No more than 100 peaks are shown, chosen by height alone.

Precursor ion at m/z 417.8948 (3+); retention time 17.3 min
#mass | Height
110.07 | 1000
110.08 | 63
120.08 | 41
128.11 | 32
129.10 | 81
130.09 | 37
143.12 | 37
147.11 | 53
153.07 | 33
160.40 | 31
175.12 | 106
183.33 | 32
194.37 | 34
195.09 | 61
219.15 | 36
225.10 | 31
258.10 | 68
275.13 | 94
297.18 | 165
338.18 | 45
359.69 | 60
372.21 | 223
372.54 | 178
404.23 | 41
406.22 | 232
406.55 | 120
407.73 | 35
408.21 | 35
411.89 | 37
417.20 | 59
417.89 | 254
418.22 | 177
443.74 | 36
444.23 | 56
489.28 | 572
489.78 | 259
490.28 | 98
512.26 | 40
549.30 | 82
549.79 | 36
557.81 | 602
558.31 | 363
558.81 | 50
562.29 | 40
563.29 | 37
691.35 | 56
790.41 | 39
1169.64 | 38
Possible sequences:
1. HHGLVDRVYR - high
Monoisotopic mass: 1250.6632 Da
Bonds covered: 7 of 9
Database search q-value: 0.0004
Observed mass: 1250.663 Da
Matched peaks:
m/z 110.07: imm H
m/z 175.12: y1
m/z 195.09: internal HG
m/z 275.13: b2
m/z 297.18: y4^2
m/z 338.18: y2
m/z 372.21: y9^3
m/z 372.54: y9^3 M+1
m/z 404.23: y6^2
m/z 408.21: b7^2
m/z 411.89: parent-H2O^3
m/z 417.89: parent^3
m/z 418.22: parent^3 M+1
m/z 489.28: y8^2
m/z 489.78: y8^2 M+1
m/z 490.28: y8^2 M+2
m/z 549.30: y9-NH3^2
m/z 557.81: y9^2
m/z 558.31: y9^2 M+1
m/z 558.81: y9^2 M+2
m/z 691.35: y5-NH3
m/z 790.41: y6-NH3

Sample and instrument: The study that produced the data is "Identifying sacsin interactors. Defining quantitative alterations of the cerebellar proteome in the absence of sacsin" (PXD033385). Species in the dataset: Homo sapiens and Mus musculus. Experimental condition: strain: C57BL/6; material: cerebellum; genotype: wild type; extract: whole tissue lysate (8 M urea); method: Orbitrap Exploris 480. Protease: trypsin. Acquired with HCD fragmentation.